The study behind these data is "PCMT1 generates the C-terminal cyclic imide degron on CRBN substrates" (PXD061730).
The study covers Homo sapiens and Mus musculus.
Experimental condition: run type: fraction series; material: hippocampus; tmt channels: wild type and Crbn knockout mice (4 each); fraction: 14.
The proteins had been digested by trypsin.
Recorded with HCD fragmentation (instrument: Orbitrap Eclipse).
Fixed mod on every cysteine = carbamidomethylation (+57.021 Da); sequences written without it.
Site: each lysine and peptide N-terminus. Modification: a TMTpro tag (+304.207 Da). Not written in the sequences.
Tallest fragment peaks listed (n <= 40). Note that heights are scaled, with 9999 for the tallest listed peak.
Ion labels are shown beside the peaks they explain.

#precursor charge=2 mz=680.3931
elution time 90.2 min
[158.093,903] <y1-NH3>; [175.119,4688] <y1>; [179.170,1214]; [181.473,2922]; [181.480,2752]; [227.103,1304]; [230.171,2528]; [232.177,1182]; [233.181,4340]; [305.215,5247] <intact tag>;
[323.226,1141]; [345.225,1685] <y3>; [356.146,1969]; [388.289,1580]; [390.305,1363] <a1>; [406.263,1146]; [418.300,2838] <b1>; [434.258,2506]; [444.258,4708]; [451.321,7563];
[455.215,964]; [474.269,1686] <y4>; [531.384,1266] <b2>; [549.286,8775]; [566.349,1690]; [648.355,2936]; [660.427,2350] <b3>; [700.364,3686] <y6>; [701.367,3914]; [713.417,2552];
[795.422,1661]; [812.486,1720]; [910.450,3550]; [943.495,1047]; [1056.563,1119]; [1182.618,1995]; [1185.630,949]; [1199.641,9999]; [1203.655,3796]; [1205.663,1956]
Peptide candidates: {"LIEPEEVAR": "99%"}
Modifications: only the fixed ones
Elemental formula: C54[13C]7H103N13[15N]2O19
Monoisotopic mass: 1358.7730 Da
Precursor error: -1.0 ppm
Order not fixed by the main ion series: P4-E5, V7-A8